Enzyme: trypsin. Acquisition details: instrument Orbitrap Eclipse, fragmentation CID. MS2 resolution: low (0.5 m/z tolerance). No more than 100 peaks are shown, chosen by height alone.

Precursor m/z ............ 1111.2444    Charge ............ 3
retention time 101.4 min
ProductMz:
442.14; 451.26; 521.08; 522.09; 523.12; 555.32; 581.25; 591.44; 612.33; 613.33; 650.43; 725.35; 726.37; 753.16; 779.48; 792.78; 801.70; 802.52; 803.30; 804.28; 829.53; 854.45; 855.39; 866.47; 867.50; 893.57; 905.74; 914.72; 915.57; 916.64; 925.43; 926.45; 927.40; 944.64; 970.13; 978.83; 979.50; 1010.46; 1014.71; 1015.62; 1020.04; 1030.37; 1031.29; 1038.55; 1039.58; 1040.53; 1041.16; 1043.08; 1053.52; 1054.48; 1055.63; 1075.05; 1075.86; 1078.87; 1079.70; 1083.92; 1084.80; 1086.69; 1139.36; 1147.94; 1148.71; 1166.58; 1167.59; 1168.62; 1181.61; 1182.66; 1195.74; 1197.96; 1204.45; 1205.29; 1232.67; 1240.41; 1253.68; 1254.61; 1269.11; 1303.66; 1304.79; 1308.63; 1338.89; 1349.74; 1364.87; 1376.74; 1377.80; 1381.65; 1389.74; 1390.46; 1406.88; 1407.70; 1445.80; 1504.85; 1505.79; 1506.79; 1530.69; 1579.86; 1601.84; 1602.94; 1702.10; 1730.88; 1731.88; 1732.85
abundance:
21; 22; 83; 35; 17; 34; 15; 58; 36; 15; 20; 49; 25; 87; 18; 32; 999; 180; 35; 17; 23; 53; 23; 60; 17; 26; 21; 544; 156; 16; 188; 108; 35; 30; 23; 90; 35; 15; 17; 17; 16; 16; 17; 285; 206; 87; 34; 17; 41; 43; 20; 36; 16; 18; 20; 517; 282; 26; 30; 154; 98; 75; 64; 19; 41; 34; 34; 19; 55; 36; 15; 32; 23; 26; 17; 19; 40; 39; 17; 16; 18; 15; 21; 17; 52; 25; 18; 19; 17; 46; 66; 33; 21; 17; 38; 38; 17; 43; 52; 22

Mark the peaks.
{"451.26": "y1 +K[+304.2071]", "650.43": "y3 +AQ", "866.47": "y5 +SE", "1181.61": "y8 +PAF", "591.44": "y8++", "978.83": "y15++", "1083.92": "y17++ +PL", "1147.94": "y18++ +Q", "442.14": "b4", "555.32": "b5 +L", "612.33": "b6 +G", "725.35": "b7 +L", "854.45": "b8 +E", "925.43": "b9 +A", "1038.55": "b10 +L", "1166.58": "b11 +Q", "801.70": "b15++", "753.16": "b14++ or y11++", "914.72": "y14++ or b17++", "613.33": "b6 isotope", "726.37": "b7 isotope", "855.39": "b8 isotope", "867.50": "y5 isotope", "926.45": "b9 isotope", "1039.58": "b10 isotope", "1167.59": "b11 isotope", "1182.66": "y8 isotope"}

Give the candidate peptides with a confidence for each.
[+42.0106]-AC[+57.0215]PALGLEALQPLQPEPPPEPAFSEAQK[+304.2071] (0.99)